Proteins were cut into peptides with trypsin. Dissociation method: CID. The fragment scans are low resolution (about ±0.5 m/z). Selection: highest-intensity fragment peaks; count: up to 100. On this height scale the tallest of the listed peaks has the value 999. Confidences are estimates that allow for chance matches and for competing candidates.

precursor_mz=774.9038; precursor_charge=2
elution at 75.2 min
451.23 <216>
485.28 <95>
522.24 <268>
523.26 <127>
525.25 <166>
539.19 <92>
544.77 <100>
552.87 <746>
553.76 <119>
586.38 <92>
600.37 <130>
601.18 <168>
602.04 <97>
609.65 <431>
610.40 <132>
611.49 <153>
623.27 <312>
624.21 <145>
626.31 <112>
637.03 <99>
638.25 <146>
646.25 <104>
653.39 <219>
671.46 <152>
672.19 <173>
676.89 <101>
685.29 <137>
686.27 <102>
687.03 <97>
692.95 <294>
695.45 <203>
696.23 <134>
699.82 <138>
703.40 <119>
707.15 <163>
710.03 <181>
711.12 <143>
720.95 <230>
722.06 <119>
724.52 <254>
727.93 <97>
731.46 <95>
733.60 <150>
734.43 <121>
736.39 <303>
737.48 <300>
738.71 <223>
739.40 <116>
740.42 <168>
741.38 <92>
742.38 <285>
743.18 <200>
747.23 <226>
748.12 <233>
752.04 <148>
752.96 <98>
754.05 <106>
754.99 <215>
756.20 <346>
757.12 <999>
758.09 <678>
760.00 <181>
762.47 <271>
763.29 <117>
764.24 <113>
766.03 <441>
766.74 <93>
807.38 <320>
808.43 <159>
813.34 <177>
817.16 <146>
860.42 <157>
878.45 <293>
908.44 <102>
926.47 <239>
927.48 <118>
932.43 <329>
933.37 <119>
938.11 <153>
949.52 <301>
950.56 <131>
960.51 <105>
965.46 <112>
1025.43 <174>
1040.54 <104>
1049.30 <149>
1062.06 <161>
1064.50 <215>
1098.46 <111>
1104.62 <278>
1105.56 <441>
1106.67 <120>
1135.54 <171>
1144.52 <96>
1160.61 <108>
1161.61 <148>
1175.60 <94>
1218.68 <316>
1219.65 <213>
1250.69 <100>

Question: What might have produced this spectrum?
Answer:
  AGGLDADAAALTAYLR, 99%

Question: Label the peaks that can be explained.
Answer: y3 (451.23), b6 (485.28), y4 (522.24), y5 (623.27), y5 iso1 (624.21), y6 (736.39), b9 (742.38), prec-H2O++ (766.03), y7 (807.38), y7 iso1 (808.43), b10 (813.34), y8-H2O (860.42), y8 (878.45), b11-H2O (908.44), b11 (926.47), b11 iso1 (927.48), y9 (949.52), y9 iso1 (950.56), y10 (1064.50), b13 (1098.46), y11 (1135.54)

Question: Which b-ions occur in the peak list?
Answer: b6, b9, b10, b11 and b13.

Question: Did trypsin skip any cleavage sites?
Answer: No site was missed.

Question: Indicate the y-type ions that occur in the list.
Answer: y3, y4, y5, y6, y7, y8, y9, y10 and y11.

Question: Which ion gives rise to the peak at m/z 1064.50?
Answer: At m/z 1064.50 the ion is y10, which denotes the last 10 residues (DAAALTAYLR), charge 1+.